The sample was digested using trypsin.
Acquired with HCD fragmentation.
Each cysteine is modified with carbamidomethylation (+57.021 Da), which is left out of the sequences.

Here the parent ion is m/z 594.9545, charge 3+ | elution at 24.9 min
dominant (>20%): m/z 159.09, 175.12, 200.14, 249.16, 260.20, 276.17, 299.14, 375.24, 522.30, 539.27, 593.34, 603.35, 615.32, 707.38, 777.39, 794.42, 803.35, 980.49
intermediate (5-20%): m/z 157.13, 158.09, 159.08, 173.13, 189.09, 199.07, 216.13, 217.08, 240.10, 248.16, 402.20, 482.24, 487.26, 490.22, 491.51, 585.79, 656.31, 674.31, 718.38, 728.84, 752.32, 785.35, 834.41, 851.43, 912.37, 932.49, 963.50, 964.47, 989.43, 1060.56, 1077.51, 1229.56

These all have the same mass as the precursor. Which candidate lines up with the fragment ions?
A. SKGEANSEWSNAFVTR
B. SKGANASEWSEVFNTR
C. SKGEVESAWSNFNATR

Option A.

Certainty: 99%
Peak annotations:
y1-NH3 158.09
immonium W 159.09
y1 175.12
SE-CO internal 189.09
SE-H2O internal 199.07
b2 216.13
SE internal 217.08
y2 276.17
y3 375.24
b4 402.20
y8-NH3 2+ 482.24
y4 522.30
y5 593.34
b7 674.31
y6 707.38
y7-NH3 777.39
b8-H2O 785.35
y7 794.42
b8 803.35
y8 980.49
b9 989.43